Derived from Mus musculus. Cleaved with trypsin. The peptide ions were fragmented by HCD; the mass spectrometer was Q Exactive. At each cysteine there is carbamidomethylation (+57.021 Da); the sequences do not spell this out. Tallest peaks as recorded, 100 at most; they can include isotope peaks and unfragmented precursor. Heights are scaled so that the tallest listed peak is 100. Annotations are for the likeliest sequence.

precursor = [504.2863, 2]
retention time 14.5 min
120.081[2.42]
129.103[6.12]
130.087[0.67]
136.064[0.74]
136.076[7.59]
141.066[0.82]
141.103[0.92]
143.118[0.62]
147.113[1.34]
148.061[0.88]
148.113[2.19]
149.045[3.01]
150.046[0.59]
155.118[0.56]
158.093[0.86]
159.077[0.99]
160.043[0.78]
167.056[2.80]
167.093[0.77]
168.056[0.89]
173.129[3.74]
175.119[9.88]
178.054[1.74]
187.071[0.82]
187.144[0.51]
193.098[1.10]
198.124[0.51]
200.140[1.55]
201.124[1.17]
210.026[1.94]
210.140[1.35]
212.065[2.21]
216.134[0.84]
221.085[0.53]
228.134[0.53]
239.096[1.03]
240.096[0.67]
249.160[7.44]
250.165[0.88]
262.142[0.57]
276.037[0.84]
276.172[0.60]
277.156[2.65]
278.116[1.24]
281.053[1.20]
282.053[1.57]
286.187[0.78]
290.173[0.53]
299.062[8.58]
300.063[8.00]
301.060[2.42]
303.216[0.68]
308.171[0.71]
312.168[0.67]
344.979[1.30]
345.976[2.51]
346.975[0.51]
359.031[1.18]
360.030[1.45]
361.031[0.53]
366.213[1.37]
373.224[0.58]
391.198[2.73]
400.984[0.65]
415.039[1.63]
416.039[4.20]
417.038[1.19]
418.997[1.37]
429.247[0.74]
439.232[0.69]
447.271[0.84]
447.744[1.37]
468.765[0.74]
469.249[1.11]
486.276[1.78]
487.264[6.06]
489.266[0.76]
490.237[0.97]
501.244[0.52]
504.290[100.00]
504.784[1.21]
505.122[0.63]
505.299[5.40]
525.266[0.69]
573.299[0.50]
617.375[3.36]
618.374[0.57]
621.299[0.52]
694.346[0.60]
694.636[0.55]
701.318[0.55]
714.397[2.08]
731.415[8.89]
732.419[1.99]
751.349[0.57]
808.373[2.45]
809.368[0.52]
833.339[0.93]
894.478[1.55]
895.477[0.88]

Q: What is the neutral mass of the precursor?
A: It comes to 1006.558 Da, via (m/z − 1.00728) × 2.

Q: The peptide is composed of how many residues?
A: 9 residues.

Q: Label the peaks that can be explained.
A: y1 +R 175.119, y2 +K 303.216, y4 +GS 447.271, y6 +LG 617.375, y7 +N 731.415, y7++ 366.213, y8 +Y 894.478, y8++ 447.744, b2 +LY 277.156, b3 +N 391.198, y1-NH3 158.093, y2-NH3 286.187, y3-NH3 373.224, y7-NH3 714.397, y8-NH3++ 439.232, b4-H2O 486.276, b4-NH3 487.264, a2 249.160, precursor++ 504.290, internal LGG 228.134, imm(Y) 136.076, a2 isotope 250.165, y6 isotope 618.374, y7 isotope 732.419, y8 isotope 895.477

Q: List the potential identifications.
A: LYNLGGSKR
Probability: 99%
Could also be: none

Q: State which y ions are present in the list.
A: y1, y2, y4, y6, y7 and y8.